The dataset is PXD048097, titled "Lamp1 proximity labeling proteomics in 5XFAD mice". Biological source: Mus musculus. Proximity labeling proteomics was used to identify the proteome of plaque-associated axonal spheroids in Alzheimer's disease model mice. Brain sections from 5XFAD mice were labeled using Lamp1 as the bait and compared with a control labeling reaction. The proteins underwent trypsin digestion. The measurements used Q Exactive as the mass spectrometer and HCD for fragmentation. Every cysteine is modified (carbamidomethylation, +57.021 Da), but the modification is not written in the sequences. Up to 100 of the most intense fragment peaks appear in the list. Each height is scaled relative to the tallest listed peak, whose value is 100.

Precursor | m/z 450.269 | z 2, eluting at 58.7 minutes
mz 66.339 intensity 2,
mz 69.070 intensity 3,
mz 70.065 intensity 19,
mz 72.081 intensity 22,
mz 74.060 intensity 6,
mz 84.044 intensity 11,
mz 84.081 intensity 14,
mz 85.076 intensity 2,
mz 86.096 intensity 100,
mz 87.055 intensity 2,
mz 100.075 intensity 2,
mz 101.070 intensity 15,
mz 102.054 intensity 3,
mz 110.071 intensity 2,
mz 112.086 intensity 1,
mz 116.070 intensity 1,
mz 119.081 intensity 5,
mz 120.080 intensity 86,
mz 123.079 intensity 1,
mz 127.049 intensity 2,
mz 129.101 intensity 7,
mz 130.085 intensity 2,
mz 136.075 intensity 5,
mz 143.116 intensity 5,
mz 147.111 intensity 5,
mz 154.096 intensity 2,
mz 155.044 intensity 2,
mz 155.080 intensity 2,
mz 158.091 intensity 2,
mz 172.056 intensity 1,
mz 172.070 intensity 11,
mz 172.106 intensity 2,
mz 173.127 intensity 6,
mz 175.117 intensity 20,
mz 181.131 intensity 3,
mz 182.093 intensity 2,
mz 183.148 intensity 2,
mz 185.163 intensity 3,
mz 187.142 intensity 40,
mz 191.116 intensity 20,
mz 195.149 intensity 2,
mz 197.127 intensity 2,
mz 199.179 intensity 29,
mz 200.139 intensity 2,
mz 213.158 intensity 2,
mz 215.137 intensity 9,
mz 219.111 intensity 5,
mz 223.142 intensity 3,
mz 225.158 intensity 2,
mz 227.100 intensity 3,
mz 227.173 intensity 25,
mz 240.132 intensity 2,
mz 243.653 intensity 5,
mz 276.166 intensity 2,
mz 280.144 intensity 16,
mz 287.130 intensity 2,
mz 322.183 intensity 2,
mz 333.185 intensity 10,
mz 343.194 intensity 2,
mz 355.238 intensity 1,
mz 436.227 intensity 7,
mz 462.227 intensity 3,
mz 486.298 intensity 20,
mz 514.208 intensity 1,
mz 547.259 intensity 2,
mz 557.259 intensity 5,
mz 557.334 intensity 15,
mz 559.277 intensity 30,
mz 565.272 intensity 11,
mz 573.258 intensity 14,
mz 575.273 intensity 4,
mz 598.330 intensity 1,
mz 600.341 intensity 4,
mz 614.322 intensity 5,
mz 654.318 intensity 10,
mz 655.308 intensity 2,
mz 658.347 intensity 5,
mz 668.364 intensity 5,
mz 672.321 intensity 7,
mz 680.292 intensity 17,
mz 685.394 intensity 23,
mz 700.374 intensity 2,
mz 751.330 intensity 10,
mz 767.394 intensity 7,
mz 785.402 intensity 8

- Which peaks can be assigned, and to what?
  175.117 = y1 | 276.166 = y2 | 486.298 = y4 | 243.653 = y4++ | 557.334 = y5 | 685.394 = y6 | 215.137 = b2 | 343.194 = b3 | 158.091 = y1-NH3 | 668.364 = y6-NH3 | 197.127 = b2-H2O | 74.060 = a1 | 187.142 = a2 | 70.065 = imm. P | 84.044 = imm. Q-NH3 | 86.096 = imm. L/I | 101.070 = imm. Q | 112.086 = imm. R-NH3

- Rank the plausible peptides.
  TLQAPLTR (0.98)

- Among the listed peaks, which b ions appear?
  b2 and b3.